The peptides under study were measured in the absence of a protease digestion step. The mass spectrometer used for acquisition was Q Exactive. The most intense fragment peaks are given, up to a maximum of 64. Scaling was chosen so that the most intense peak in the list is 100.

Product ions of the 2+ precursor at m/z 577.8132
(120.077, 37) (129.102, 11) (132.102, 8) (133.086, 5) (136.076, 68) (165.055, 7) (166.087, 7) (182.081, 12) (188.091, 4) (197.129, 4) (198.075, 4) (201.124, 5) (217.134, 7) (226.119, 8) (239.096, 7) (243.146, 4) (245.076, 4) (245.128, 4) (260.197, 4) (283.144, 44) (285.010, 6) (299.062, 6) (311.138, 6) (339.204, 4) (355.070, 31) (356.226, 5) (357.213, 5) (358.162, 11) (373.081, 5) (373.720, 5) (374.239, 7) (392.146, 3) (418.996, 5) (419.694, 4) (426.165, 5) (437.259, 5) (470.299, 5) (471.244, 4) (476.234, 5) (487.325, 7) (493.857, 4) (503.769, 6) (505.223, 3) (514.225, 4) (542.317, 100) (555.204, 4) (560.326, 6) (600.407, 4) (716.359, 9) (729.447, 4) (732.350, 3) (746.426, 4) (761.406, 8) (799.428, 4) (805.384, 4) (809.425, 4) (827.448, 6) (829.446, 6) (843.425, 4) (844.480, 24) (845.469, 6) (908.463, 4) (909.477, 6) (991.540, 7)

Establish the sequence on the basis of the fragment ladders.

For precursor m/z 577.8132 and charge 2+: neutral mass 1153.612 Da.

y ladder (C-terminus first), start = water + proton (19.018):
y1 132.102: +113.084 = L/I
y2 260.197: +128.095 = K
y3 374.239: +114.042 = N
y4 487.325: +113.086 = L/I
y5 600.407: +113.082 = L/I
y6 729.447: +129.040 = E
y7 844.480: +115.033 = D
y8 991.540: +147.060 = F
From the last y ion up to MH+: 163.08 = Y

b ions, from the N-terminus, starting at a proton (1.007):
b2 311.138: +310.131 = possibly F + Y (order not shown)
b3 426.165: +115.027 = D
b4 555.204: +129.039 = E

This spectrum was matched to YFDEILNKL, which has a computed mass of 1153.602 Da. The mass differences alone cannot distinguish L from I.

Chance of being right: 0.99
Peaks accounted for:
136.076 → imm. Y
283.144 → a2
844.480 → y7
358.162 → internal DEI
132.102 → y1
991.540 → y8
487.325 → y4
374.239 → y3
827.448 → y7-NH3
311.138 → b2
470.299 → y4-NH3
357.213 → y3-NH3
356.226 → y6-H2O 2+
426.165 → b3
729.447 → y6
471.244 → internal DEIL
260.197 → y2
600.407 → y5
555.204 → b4
392.146 → internal FDE